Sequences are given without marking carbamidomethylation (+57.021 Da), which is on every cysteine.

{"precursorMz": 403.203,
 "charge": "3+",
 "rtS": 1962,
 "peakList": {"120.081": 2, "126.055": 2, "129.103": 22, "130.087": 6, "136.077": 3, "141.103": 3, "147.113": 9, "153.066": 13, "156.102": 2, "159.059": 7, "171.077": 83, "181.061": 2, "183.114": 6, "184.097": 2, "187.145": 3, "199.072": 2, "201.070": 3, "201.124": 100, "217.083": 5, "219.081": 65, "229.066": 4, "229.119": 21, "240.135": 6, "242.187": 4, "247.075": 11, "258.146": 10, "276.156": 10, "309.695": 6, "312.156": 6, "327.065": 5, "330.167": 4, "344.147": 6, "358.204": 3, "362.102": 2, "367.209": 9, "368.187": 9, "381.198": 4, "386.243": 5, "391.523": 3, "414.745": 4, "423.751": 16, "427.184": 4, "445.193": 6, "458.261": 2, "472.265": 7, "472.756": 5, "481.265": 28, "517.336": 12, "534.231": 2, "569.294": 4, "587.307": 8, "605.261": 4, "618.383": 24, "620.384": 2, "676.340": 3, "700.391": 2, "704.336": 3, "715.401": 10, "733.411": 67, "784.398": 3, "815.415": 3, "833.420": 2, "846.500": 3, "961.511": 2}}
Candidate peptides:
1. N[+0.9840]MDLDTIKEK | 99%
Modified residues: deamidation on N1; Elemental formula: C50H86N12O20S; Intensity explained: 70%; Cleavages seen: 7 of 9; Protein's organism: Homo sapiens
Assigned peaks: y1-18 129.103, y1-17 130.087, y1 147.113, internal-DT-18 199.072, internal-DL-28 201.124, internal-DT 217.083, a2 219.081, b2-18 229.066, internal-DL 229.119, internal-IK 242.187, b2 247.075, y2-18 258.146, y2 276.156, y5^2 309.695, internal-LDT-18 312.156, internal-LDT 330.167, internal-DLD 344.147, y6-18^2 358.204, b3 362.102, y6^2 367.209, y3-18 386.243, y7-18^2 414.745, y7^2 423.751, internal-DLDT 445.193, internal-DTIK 458.261, y8-17^2 472.756, y8^2 481.265, y4 517.336, y5 618.383, y6-18 715.401, y6 733.411, y7 846.500

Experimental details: Taxon: Homo sapiens. Fragmentation | HCD.